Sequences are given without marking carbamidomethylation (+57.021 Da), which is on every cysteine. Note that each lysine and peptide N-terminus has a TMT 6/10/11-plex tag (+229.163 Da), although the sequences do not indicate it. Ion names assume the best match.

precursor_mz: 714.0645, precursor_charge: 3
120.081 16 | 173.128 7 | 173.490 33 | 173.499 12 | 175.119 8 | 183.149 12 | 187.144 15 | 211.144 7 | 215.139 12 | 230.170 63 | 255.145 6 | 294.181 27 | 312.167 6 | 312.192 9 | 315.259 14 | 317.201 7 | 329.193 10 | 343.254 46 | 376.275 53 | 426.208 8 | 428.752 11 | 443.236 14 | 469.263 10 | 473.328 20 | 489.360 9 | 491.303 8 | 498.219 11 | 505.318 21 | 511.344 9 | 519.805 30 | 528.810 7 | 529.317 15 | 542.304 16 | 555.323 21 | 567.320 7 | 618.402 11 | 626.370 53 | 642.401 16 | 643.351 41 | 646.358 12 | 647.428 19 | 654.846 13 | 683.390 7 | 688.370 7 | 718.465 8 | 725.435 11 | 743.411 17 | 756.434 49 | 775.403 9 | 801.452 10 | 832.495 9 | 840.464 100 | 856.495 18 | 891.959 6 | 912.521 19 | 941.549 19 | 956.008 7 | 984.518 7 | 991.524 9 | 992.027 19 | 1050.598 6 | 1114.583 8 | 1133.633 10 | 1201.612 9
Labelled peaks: 376.275 (y(1) +K), 491.303 (y(2) +D), 832.495 (y(5) +VLE), 683.390 (y(10)++), 317.201 (b(1) +S), 646.358 (b(4) +LTD), 775.403 (b(5) +E), 230.170 (intact tag)
Likeliest peptide: SLTDELALVDVLEDK + a sodium ion in place of a proton (+21.982 Da) (site open) [40%]; alternatively something unlisted [60%]

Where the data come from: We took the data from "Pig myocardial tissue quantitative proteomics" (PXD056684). Material from Sus scrofa domesticus was analysed. Recorded for this sample: strain: Large White; material: myocardial tissue. Proteins were cut into peptides with trypsin. Recorded with HCD fragmentation (instrument: Orbitrap Fusion).